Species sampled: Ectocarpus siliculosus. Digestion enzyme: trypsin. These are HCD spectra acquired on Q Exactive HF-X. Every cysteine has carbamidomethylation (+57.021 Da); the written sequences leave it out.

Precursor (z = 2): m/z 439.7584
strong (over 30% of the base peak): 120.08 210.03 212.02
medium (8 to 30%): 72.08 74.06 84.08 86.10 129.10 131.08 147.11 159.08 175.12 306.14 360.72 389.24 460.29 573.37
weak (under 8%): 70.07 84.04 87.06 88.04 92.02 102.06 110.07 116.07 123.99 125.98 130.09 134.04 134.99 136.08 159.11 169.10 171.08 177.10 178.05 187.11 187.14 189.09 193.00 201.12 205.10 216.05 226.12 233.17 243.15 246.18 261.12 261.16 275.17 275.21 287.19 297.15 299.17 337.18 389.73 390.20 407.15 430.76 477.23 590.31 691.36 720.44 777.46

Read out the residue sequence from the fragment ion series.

Neutral mass 877.502 Da (precursor m/z 439.7584, 2+).

Take water plus a proton (19.018) as the start and read the y series from the C-terminus:
y1 147.11: +128.09 = K
y2 275.21: +128.10 = K
y4 460.29: +185.08 = perhaps A + N, or G + Q (order unknown)
y5 573.37: +113.08 = L/I
y6 720.44: +147.07 = F
y7 777.46: +57.02 = G
What is left from the last y ion to MH+: 101.05 = T

b series, read from the N-terminus, beginning at a proton (1.007):
b2 159.08: +158.07 = perhaps A + S, or G + T (order unknown)
b3 306.14: +147.06 = F

Sequence with mass gaps: TGFL<gap 185.08>KK. L = Leu or Ile.

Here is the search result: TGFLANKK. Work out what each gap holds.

- AN: calculated 185.080, observed 185.08
The whole peptide comes to 877.502 Da, against 877.502 measured.

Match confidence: 99%
Peak identities: 74.06 [a1], 84.08 [immonium K-NH3], 86.10 [immonium L/I], 87.06 [immonium N], 120.08 [immonium F], 129.10 [y1-H2O], 130.09 [y1-NH3], 131.08 [a2], 147.11 [y1], 159.08 [b2], 275.21 [y2], 287.19 [y5++], 299.17 [internal LAN], 306.14 [b3], 360.72 [y6++], 430.76 [prec-H2O++], 460.29 [y4], 573.37 [y5], 720.44 [y6], 777.46 [y7]